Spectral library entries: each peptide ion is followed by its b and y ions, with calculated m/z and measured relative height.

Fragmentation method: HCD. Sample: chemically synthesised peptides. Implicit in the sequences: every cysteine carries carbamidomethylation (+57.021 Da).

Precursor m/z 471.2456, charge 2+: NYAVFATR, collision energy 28
```text
175.119: 0.03 y1
247.640: 0.01 y4++
276.167: 0.02 y2
278.114: 0.31 b2
297.174: 0.01 y5++
347.204: 0.09 y3
349.151: 0.26 b3
414.224: 0.01 y7++
448.219: 0.02 b4
494.272: 0.45 y4
593.341: 0.47 y5
664.378: 1.00 y6
827.441: 0.03 y7
```

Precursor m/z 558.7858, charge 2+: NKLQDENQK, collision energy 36
```text
147.113: 0.53 y1
243.145: 0.44 b2
275.171: 0.10 y2
356.229: 0.47 b3
389.214: 0.22 y3
501.764: 0.12 y8++
518.257: 0.34 y4
633.284: 0.42 y5
761.342: 0.66 y6
874.427: 1.00 y7
```

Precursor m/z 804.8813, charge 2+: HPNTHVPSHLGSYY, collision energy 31
```text
235.119: 1.00 b2
435.714: 0.13 b8++
504.244: 0.30 b9++
560.786: 0.15 b10++
580.280: 0.24 y10++
589.297: 0.15 b11++
686.337: 0.36 b6
736.352: 0.27 y13++
739.341: 0.13 y6
923.426: 0.80 y8
1159.553: 0.08 y10
1260.601: 0.10 y11
1374.644: 0.11 y12
1471.696: 0.11 y13
```

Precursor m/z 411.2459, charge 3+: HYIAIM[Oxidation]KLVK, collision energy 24
```text
147.113: 0.29 y1
243.129: 0.01 b4++
244.184: 0.03 y4++
246.181: 0.10 y2
299.671: 0.03 b5++
301.130: 0.25 b2
317.701: 0.10 y5++
359.265: 0.17 y3
373.189: 0.06 b6++
374.243: 0.08 y6++
409.762: 0.08 y7++
414.214: 0.24 b3
437.236: 0.03 b7++
466.304: 0.15 y8++
485.251: 1.00 b4
487.360: 0.27 y4
493.778: 0.24 b8++
543.312: 0.20 b9++
547.836: 0.22 y9++
598.335: 0.40 b5
634.396: 0.38 y5
745.370: 0.12 b6
747.480: 0.08 y6
818.517: 0.10 y7
873.465: 0.04 b7
```

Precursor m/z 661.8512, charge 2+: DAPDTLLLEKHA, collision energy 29
```text
187.071: 0.04 b2
227.114: 0.13 y2
284.124: 0.01 b3
355.209: 0.06 y3
399.151: 0.01 b4
412.255: 0.01 y7++
462.779: 0.04 y8++
484.251: 0.07 y4
500.199: 0.02 b5
520.293: 0.02 y9++
568.819: 1.00 y10++
597.336: 0.13 y5
604.338: 0.08 y11++
613.283: 0.02 b6
617.327: 0.01 b11++
710.420: 0.14 y6
726.367: 0.02 b7
823.504: 0.05 y7
839.451: 0.01 b8
924.551: 0.07 y8
968.494: 0.01 b9
1039.578: 0.06 y9
1136.631: 0.07 y10
```